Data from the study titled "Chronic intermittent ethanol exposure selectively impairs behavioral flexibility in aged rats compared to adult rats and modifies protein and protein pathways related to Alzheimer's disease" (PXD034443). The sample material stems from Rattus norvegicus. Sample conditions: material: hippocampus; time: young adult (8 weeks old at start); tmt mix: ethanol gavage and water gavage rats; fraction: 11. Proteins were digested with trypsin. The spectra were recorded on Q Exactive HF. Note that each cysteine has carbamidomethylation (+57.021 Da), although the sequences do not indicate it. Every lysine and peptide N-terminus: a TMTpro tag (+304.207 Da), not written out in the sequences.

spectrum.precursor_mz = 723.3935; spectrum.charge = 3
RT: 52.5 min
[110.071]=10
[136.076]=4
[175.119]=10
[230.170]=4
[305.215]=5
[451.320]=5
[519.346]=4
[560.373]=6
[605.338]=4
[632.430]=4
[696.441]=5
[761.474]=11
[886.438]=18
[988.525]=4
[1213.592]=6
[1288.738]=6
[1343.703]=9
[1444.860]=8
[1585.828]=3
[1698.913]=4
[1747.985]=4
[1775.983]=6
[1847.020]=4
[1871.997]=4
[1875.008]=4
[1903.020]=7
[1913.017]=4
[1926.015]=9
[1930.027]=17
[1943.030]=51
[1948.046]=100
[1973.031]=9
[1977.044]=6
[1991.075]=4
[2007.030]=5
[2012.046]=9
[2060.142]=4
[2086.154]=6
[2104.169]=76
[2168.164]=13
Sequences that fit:
1. TILEITSRPQASSSAM(+15.99)R, 90%
Share of listed intensity explained: 22%
Backbone bonds with an ion: 6 of 16
Order not fixed by the main ion series: T1-I2, I5-S14
Annotation: 175.12 (y1) | 305.22 (tag ion) | 519.35 (b2) | 632.43 (b3) | 761.47 (b4) | 886.44 (y9-CH4SO) | 988.53 (b16-H2O^2) | 1343.70 (y13-CH4SO) | 1585.83 (y15-CH4SO) | 1698.91 (y16-CH4SO) | 1747.99 (a14) | 1775.98 (b14) | 1847.02 (b15) | 1977.04 (b16-NH3) | 2168.16 (parent)